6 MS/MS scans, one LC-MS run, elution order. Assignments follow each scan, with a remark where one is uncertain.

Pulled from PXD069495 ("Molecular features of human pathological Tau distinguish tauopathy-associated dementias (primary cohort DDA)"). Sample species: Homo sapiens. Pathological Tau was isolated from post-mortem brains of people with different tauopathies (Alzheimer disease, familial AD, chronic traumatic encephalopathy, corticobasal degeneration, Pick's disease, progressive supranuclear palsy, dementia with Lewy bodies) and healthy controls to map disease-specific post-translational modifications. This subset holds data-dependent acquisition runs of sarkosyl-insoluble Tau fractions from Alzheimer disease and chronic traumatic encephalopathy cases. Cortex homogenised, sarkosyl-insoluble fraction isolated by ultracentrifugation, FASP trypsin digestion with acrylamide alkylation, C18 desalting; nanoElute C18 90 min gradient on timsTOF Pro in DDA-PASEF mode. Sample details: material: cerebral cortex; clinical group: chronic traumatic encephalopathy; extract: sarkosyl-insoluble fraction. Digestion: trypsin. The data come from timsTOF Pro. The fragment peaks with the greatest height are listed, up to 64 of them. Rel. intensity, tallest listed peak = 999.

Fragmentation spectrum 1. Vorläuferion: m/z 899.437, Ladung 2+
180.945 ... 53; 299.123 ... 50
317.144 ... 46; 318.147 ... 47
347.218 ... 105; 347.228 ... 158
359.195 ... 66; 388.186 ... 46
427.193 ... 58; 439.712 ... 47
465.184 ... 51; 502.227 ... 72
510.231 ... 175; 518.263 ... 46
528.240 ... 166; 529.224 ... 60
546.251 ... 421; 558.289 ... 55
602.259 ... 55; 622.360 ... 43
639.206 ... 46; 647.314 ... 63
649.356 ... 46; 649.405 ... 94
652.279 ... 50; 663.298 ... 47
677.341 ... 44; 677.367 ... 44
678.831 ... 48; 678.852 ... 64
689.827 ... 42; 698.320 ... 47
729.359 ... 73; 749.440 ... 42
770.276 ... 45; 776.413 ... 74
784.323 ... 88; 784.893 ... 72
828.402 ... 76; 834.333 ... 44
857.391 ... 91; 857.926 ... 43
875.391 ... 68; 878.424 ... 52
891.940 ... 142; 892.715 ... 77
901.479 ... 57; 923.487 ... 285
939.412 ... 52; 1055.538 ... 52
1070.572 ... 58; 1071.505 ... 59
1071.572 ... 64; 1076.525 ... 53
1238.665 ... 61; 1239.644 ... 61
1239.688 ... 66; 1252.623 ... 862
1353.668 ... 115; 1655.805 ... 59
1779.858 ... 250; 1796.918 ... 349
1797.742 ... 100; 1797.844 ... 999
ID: AASSQTPTMC(pam)TTTVTVK (prob. 99%)
Matched intensity: 36%
Cleavages seen: 8 of 16
From protein: Desmocollin-1 (DSC1, Q08554)
Fragment annotation: {"317.14": "b4", "347.23": "y3", "427.19": "b5-H2O", "528.24": "b6-H2O", "529.22": "b6-NH3", "546.25": "b6", "677.34": "y12^2", "749.44": "y7", "784.89": "y14^2", "828.40": "y15^2", "875.39": "b9", "923.49": "y8", "1252.62": "y11", "1353.67": "y12", "1655.81": "y15"}

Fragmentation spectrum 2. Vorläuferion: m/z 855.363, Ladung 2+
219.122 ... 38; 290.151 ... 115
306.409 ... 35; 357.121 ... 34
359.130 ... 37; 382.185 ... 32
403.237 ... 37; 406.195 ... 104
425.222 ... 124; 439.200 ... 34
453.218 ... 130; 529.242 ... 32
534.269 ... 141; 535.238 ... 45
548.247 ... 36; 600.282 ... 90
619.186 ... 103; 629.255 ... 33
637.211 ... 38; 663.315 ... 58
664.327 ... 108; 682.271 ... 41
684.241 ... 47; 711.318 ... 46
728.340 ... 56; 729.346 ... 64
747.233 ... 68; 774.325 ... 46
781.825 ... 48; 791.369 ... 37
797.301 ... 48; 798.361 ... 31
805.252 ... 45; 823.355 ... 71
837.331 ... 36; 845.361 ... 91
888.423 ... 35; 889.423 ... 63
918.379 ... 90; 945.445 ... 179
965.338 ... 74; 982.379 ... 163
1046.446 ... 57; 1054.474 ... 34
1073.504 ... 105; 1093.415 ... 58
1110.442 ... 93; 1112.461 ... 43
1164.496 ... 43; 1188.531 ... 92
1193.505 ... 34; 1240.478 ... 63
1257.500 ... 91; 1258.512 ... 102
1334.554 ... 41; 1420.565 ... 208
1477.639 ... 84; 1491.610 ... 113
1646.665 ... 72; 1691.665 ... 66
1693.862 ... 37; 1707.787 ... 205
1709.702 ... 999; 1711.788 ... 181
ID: EGMGM(ox)DQGPQEMIDR (prob. 95%)
Matched intensity: 42%
Cleavages seen: 9 of 14
From protein: MAP kinase-activating death domain protein (MADD, Q8WXG6)
Fragment annotation: {"290.15": "y2", "357.12": "b4-H2O", "403.24": "y3", "534.27": "y4", "619.19": "b6-H2O", "663.32": "y5", "747.23": "b7-H2O", "781.83": "y14-H2O^2", "791.37": "y6", "805.25": "b8-NH3", "823.36": "precursor-CH4SO^2", "888.42": "y7", "945.45": "y8", "1073.50": "y9", "1188.53": "y10", "1420.57": "b13", "1709.70": "precursor"}

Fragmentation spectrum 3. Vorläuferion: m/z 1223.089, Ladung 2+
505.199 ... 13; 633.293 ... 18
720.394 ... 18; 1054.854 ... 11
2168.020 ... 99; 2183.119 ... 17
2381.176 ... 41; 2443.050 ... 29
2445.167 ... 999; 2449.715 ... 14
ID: M(ox)DLEKPNYIVPDYMPVVYDK (prob. 60%); or anything else (prob. 40%)
Fragment annotation: {"505.20": "b4", "633.29": "b5", "720.39": "y6", "2183.12": "y18", "2445.17": "precursor"}

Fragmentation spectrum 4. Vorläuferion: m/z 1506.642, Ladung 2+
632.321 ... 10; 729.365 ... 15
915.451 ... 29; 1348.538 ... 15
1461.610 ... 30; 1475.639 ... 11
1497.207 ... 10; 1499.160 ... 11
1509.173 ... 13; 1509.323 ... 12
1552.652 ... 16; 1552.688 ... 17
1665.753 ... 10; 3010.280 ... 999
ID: SQM(ox)YSTDYDQILPDC(pam)YSWPEEVQK (prob. 60%); or anything else (prob. 40%)
Fragment annotation: {"632.32": "y5", "915.45": "y7", "1348.54": "b11", "1461.61": "b12"}

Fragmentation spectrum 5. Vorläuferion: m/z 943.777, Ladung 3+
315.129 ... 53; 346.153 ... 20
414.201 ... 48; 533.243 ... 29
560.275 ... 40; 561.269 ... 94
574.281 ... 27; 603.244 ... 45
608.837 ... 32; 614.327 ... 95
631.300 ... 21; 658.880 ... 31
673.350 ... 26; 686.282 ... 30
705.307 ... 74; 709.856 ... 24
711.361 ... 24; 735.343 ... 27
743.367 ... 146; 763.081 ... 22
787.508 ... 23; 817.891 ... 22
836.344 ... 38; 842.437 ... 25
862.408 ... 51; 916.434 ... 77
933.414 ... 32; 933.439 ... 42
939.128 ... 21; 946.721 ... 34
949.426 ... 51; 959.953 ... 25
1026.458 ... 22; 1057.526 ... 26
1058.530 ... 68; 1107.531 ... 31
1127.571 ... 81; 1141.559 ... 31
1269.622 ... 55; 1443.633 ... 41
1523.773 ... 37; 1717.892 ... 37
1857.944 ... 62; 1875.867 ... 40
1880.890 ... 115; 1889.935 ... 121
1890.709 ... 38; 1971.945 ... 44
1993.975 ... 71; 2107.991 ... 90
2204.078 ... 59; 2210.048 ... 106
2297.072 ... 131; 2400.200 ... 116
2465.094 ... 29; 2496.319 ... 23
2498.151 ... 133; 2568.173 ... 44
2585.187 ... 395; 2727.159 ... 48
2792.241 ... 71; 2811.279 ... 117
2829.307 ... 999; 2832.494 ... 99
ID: LMSSNSTDLPLNIEC(pam)FMNDKDVSGK (prob. 90%)
Matched intensity: 47%
Cleavages seen: 7 of 24
From protein: Heat shock protein 105 kDa (HSPH1, Q92598)
Fragment annotation: {"533.24": "b5", "603.24": "b6-NH3", "836.34": "b8", "949.43": "b9", "1141.56": "b11-H2O", "1443.63": "y12", "1880.89": "y16", "1993.98": "y17", "2210.05": "y19", "2297.07": "y20", "2498.15": "y22", "2568.17": "y23-NH3", "2585.19": "y23", "2829.31": "precursor"}

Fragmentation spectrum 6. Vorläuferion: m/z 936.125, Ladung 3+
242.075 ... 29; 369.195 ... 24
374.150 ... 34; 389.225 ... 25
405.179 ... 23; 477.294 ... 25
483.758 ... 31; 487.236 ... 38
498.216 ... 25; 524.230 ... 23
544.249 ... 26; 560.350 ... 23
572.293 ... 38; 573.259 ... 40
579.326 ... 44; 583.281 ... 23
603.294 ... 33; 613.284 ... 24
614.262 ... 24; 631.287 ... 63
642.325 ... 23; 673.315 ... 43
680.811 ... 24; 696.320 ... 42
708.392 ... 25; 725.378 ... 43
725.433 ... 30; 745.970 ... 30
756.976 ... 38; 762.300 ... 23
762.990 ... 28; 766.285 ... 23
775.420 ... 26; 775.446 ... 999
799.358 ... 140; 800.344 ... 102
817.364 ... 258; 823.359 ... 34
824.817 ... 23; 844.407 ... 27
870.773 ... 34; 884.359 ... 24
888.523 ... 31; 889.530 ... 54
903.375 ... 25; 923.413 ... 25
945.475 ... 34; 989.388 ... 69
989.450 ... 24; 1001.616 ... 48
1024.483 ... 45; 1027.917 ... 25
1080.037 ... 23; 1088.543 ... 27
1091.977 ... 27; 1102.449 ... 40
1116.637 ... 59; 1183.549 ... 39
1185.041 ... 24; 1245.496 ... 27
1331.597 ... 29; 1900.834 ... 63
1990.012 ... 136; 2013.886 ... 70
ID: AC(pam)QLGSWPTDDLTGC(pam)DLIPVQYLR (prob. 90%)
Matched intensity: 63%
Cleavages seen: 11 of 23
From protein: Metabotropic glutamate receptor 5 (GRM5, P41594)
Fragment annotation: {"374.15": "b3", "487.24": "b4", "544.25": "b5", "579.33": "y4", "603.29": "a6", "613.28": "b6-H2O", "614.26": "b6-NH3", "631.29": "b6", "775.45": "y6", "799.36": "b7-H2O", "800.34": "b7-NH3", "817.36": "b7", "888.52": "y7", "1001.62": "y8", "1080.04": "y18-NH3^2", "1088.54": "y18^2", "1116.64": "y9", "1245.50": "b11", "1900.83": "b17-H2O", "1990.01": "y17", "2013.89": "b18-H2O"}